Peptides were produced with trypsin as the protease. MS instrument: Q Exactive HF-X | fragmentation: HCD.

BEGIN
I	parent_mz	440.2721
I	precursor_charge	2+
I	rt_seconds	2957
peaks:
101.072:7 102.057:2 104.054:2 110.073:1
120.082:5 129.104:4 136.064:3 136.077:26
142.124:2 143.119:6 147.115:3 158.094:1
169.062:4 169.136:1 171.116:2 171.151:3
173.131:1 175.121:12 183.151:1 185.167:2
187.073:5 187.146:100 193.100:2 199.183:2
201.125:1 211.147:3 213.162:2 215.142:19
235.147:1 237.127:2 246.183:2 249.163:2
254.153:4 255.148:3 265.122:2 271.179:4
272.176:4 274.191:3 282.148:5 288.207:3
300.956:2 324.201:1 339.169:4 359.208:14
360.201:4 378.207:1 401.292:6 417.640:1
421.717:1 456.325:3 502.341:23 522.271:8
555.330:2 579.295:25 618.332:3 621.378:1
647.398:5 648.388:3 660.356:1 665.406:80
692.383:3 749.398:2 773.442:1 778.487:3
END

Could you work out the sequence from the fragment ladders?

The 2+ precursor at m/z 440.2721 corresponds to a neutral mass of 878.530 Da.

The y ladder begins at 19.018 (water plus a proton) and is read from the C-terminus:
y1 175.121: +156.103 = R
y2 288.207: +113.086 = L/I
y3 401.292: +113.085 = L/I
y4 502.341: +101.049 = T
y5 665.406: +163.065 = Y
y6 778.487: +113.081 = L/I
From the last y ion to the whole peptide (MH+): 101.05 = T

In the b series, reading runs from the N-terminus and begins at a proton (1.007):
b2 215.142: +214.135 = a gap consistent with L/I + T
b3 378.207: +163.065 = Y

So the match is TLYTILR, and its mass works out to 878.523 Da. The mass differences alone cannot distinguish L from I.

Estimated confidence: 90%
Peaks accounted for: 187.146: a2; 665.406: y5; 136.077: immonium Y; 502.341: y4; 215.142: b2; 175.121: y1; 401.292: y3; 647.398: y5-H2O; 271.179: y2-NH3; 778.487: y6; 288.207: y2; 265.122: YT internal; 237.127: YT-CO internal; 378.207: b3; 158.094: y1-NH3; 324.201: y5-H2O 2+